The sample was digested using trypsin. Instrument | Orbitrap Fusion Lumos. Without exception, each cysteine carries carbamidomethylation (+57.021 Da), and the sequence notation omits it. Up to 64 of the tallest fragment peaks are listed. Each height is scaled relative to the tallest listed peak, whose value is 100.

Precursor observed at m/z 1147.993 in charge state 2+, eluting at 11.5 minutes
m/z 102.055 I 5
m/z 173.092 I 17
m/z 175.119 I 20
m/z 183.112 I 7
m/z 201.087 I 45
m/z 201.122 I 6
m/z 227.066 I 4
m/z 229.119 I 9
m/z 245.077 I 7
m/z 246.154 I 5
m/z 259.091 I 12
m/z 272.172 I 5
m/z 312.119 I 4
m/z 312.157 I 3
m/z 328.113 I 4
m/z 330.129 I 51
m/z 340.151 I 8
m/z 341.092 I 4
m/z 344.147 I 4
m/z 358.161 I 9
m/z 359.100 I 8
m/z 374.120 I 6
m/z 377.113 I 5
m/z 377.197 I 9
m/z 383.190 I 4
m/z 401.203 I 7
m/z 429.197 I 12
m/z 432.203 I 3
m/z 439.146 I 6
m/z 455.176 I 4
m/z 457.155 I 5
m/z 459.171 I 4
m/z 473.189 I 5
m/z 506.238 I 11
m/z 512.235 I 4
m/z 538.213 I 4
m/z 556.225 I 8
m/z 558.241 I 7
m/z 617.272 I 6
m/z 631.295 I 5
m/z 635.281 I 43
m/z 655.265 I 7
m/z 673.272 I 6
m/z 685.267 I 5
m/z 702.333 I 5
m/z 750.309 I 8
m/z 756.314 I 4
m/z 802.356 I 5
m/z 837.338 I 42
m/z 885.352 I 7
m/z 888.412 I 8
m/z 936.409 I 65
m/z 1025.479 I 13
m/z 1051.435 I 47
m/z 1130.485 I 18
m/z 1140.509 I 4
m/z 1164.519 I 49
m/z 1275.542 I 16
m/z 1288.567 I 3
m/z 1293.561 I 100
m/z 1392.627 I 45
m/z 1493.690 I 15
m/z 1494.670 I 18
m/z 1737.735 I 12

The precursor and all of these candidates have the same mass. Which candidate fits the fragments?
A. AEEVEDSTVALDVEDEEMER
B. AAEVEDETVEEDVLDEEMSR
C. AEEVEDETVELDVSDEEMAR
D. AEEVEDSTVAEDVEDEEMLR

C: AEEVEDETVELDVSDEEMAR. Matched fragment ions of the b and y series: 7 for A, 1 for B, 19 for C and 8 for D.

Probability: 0.99
Explained peaks: 1293.561 y11 | 936.409 y8 | 330.129 b3 | 1164.519 y10 | 1051.435 y9 | 1392.627 y12 | 201.087 b2 | 635.281 y5 | 837.338 y7 | 175.119 y1 | 173.092 a2 | 1275.542 y11-H2O | 1493.690 y13 | 429.197 b4 | 259.091 internal EE | 1737.735 y15 | 506.238 y4 | 377.197 y3 | 358.161 internal EEV | 229.119 internal EV | 750.309 y6 | 340.151 internal EEV-H2O | 401.203 a4 | 885.352 b8-H2O | 245.077 internal ED | 558.241 b5 | 183.112 internal TV-H2O | 374.120 internal EDE | 617.272 y5-H2O | 201.122 internal TV | 673.272 b6 | 102.055 immonium E | 246.154 y2 | 473.189 internal EVED | 312.119 b3-H2O | 344.147 internal VED | 227.066 internal ED-H2O